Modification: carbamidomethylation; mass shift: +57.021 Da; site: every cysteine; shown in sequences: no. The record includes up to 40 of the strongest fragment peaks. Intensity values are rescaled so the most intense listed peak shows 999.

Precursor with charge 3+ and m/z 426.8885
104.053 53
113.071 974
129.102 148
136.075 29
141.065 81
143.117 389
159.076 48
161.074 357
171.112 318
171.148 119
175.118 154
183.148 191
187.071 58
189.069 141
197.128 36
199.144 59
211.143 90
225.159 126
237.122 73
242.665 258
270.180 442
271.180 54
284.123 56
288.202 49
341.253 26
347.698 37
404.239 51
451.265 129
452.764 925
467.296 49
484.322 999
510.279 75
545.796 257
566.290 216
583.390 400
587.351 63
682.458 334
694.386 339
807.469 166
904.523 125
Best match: GMADPLKDYIR
Assignment confidence: very strong, 99%
Elemental formula: C56H91N15O17S
Calculated mass: 1277.6438 Da
Order not fixed by the main ion series: G1-M2
Identified fragments:
452.764: y7++
161.074: a2+
694.386: y5+
545.796: y9++
566.290: y4+
807.469: y6+
175.118: y1+
189.069: b2+
451.265: y3+
904.523: y7+
510.279: y8++
284.123: int ADP
104.053: immonium M
404.239: y6++
288.202: y2+
347.698: y5++
136.075: immonium Y
Probably co-isolated: GLVVPVIR (2+, m/z 426.79): b2+ 171.112, b3+ 270.180, y4+ 484.322, y5+ 583.390, y6+ 682.458

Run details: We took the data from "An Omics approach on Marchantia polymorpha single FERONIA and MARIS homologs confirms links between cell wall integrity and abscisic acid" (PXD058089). Organism of origin: Marchantia polymorpha. Experimental condition: run type: fraction series; material: thallus with rhizoids; pooled conditions: Tak-1, Tak-2, Mpfer-1, Mpmri-1; extract: strong cation exchange fractionation; fraction: SCX fraction 8. Enzyme: trypsin. Fragmentation was carried out by HCD, with Q Exactive Plus as the instrument.